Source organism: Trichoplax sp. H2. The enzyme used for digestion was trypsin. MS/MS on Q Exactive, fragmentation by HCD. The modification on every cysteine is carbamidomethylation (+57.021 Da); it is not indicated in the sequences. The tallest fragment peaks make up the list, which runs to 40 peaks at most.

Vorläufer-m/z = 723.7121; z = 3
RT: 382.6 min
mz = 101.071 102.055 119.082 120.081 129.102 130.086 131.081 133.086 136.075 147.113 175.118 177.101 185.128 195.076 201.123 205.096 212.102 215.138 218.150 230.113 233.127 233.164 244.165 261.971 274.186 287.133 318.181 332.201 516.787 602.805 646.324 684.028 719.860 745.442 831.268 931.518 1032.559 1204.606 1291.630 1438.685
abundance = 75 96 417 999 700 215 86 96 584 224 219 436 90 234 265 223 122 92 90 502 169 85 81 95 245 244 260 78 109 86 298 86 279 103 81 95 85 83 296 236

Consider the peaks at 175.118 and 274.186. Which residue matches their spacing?
The observed gap, 99.068, agrees with the residue mass of valine (V), 99.068.

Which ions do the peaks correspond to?
175.118 y_1 +R
274.186 y_2 +V
745.442 y_6
931.518 y_8 +GE
1032.559 y_9 +T
516.787 y_9^2
1204.606 y_11 +GD
602.805 y_11^2
1291.630 y_12 +S
646.324 y_12^2
719.860 y_13^2 +F
230.113 b_2 +TQ
287.133 b_3 +G
212.102 b_2-H2O
177.101 int GF-CO
185.128 int LA
205.096 int GF
318.181 int GFL
101.071 imm Q
102.055 imm E
120.081 imm F

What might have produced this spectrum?
1) TQGFLALFSGDTGEIKTEVR (almost certain, 99%)

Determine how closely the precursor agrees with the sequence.
Against the calculated m/z of 723.7111, the error is +1.4 ppm.

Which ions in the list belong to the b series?
b2 and b3.

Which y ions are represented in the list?
y1, y2, y6, y8, y9, y11, y12 and y13.

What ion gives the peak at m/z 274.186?
The ion y_2 accounts for m/z 274.186: the last 2 residues (VR), charge 1+.